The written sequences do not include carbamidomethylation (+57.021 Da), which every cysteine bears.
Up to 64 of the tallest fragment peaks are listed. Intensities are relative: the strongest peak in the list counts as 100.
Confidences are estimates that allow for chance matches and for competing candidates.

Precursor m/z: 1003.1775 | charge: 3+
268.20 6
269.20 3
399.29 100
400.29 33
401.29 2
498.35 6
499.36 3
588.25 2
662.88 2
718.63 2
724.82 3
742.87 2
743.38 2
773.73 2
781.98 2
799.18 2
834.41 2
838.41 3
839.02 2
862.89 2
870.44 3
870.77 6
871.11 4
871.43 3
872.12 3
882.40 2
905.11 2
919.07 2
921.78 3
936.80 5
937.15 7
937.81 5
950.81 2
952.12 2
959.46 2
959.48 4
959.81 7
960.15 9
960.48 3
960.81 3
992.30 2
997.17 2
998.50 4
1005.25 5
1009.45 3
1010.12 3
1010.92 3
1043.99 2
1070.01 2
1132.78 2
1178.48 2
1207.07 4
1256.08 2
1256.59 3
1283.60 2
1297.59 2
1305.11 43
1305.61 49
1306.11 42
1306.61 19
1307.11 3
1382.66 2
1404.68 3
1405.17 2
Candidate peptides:
- AQPVSDSSKTQGPVATEPDKDQGSVVPGLL [strong, 90%]
PTMs: none; Theoretical neutral mass: 3006.5146 Da; Precursor mass error: -1.3 ppm; Share of listed intensity explained: 42%; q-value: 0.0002; Protein's organism: Homo sapiens; Neutral mass: 3006.511 Da
Assigned peaks:
399.29,y4+
400.29,y4+ 13C
498.35,y5+
862.89,y17++
1305.61,b26++
1404.68,y28++

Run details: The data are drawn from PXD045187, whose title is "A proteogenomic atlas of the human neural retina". Sample organism: Homo sapiens. Recorded for this sample: material: neural retina; clinical group: healthy (no visual impairment). Digestion: chymotrypsin. Mass spectrometer: timsTOF Pro 2. MS2 resolution: low (0.5 m/z tolerance).